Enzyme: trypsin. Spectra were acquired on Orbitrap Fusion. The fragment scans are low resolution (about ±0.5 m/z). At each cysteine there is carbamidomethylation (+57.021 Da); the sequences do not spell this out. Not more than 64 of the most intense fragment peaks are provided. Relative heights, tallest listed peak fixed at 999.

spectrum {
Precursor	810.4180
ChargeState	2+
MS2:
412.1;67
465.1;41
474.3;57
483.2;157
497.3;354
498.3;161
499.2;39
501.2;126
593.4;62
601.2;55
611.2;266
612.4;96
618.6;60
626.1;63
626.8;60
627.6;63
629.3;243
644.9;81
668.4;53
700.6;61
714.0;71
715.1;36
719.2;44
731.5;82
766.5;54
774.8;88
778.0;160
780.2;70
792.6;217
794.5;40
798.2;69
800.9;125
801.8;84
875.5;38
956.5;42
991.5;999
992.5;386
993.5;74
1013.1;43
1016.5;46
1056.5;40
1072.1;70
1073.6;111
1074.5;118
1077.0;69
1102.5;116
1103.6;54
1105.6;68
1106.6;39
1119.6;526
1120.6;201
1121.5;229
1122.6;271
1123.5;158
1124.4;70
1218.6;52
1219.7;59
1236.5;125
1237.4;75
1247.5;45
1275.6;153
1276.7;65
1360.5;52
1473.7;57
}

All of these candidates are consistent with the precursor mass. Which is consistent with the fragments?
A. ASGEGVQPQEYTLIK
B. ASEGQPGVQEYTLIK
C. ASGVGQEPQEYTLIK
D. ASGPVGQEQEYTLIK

Result: A, ASGEGVQPQEYTLIK. Match counts for b and y ions: 13 for A, 11 for B, 10 for C and 8 for D.

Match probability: 99%
Annotated peaks: 474.3 y4+, 483.2 b6-H2O+, 501.2 b6+, 611.2 b7-H2O+, 612.4 b7-H2O+ isotope, 629.3 b7+, 731.5 y13++, 766.5 y6+, 774.8 y14++, 991.5 y8+, 992.5 y8+ isotope, 1102.5 y9-NH3+, 1103.6 y9-NH3+ isotope, 1119.6 y9+, 1120.6 y9+ isotope, 1218.6 y10+, 1247.5 b12+, 1275.6 y11+, 1276.7 y11+ isotope, 1360.5 b13+, 1473.7 b14+